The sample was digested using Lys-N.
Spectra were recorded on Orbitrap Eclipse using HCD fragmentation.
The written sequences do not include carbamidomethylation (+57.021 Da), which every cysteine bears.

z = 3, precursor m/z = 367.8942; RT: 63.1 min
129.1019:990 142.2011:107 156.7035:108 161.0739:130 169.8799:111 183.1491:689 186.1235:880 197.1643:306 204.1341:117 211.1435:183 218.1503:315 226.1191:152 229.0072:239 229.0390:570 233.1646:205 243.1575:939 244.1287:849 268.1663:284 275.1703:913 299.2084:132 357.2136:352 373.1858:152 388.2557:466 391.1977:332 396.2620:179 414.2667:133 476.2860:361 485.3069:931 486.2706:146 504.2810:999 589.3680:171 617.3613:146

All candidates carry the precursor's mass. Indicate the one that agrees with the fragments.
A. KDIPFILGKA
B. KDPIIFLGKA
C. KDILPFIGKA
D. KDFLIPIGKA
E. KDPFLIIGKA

D
A count of matched b and y ions gives 5 for A, 5 for B, 6 for C, 9 for D and 4 for E.

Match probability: 0.99
Annotation: {"y2": 218.15, "y3": 275.17, "y4": 388.26, "y5": 485.31, "y5²⁺": 243.16, "b2": 244.13, "b3": 391.20, "b4": 504.28, "b5": 617.36, "b2-H2O": 226.12, "b3-H2O": 373.19, "b4-H2O": 486.27, "a4": 476.29, "a5": 589.37, "internal-IP-CO": 183.15, "internal-GK": 186.12, "internal-IP": 211.14, "internal-PIG": 268.17, "internal-IGK": 299.21, "internal-PIGK": 396.26}